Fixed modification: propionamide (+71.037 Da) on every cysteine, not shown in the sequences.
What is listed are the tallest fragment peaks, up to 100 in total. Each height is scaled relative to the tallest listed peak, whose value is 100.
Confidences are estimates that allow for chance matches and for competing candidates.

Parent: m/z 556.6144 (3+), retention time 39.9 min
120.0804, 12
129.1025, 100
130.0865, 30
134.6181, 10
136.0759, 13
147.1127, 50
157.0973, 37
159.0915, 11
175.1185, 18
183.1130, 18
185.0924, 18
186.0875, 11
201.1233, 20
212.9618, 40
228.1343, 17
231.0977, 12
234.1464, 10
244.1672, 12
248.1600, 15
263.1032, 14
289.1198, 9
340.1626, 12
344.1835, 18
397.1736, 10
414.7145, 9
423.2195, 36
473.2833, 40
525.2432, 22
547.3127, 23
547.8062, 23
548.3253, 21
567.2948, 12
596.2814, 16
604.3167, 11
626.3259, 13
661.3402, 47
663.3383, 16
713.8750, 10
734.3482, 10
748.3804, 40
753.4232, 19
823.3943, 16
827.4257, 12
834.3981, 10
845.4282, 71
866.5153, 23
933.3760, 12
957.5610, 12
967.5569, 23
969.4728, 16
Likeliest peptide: VGAPGGQGQAPSGMGALGR, 99%
Mods: none
Molecular formula: C68H114N24O23S
Monoisotopic mass: 1666.8209 Da
Precursor error: +0.3 ppm
Share of listed intensity explained: 49%
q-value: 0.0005
Species: Bos taurus
Measured neutral mass: 1666.821 Da
Residues whose order the peaks leave open: V1-G2, P4-Q7, G8-A10, G15-G18
Assignments:
  129.1025 a2
  157.0973 b2
  175.1185 y1
  185.0924 internal-PS
  186.0875 internal-GQ
  228.1343 b3
  340.1626 internal-PGGQ
  423.2195 y9^2+
  473.2833 y5
  525.2432 internal-PGGQGQ
  567.2948 b7
  604.3167 y6
  661.3402 y7
  734.3482 b9-18
  748.3804 y8
  823.3943 b10
  827.4257 y9-18
  845.4282 y9

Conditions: organism=Bos taurus. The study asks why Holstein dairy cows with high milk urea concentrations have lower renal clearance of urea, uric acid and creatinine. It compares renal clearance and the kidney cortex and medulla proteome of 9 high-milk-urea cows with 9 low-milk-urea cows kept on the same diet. Experimental condition: strain: German Holstein; material: kidney cortex and medulla; medium: total mixed ration, 15% crude protein. The digest was prepared with trypsin. Spectra were acquired on Q Exactive HF.